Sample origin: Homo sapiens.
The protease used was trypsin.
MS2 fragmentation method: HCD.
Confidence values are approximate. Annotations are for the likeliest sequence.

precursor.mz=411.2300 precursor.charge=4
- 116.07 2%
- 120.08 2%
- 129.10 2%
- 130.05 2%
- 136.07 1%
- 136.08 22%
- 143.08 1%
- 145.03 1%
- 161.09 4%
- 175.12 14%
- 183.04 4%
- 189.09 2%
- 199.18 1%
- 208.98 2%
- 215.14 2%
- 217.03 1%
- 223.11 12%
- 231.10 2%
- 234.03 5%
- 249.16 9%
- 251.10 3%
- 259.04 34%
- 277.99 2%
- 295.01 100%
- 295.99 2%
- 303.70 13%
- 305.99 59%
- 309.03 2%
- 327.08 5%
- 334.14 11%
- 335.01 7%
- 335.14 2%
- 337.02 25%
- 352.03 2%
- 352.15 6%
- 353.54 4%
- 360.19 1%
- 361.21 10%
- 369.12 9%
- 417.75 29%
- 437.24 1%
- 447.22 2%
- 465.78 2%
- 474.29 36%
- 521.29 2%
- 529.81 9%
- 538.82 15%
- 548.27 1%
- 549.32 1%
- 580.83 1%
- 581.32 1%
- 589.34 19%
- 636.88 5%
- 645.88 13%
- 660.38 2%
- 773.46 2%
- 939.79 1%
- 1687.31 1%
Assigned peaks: 120.08 [immonium F]; 136.08 [immonium Y]; 161.09 [a2]; 175.12 [y1]; 189.09 [b2]; 215.14 [int LT]; 223.11 [int SY-CO]; 231.10 [int TE]; 251.10 [int SY]; 303.70 [y4++]; 334.14 [b3-H2O]; 352.15 [b3]; 361.21 [y5++]; 417.75 [y6++]; 447.22 [b4-H2O]; 465.78 [y7-NH3++]; 474.29 [y7++]; 529.81 [y8-H2O++]; 538.82 [y8++]; 548.27 [b5-H2O]; 589.34 [y9++]; 636.88 [y10-H2O++]; 645.88 [y10++]
Call: TSYLTELIDRFKR (high, 99%)
Error: +1.4 ppm
Matched intensity: 44%
Cleavages seen: 9 of 12
Protein: Serine/threonine-protein kinase 26 (STK26, Q9P289)
Species: Homo sapiens
Precursor neutral mass: 1640.891 Da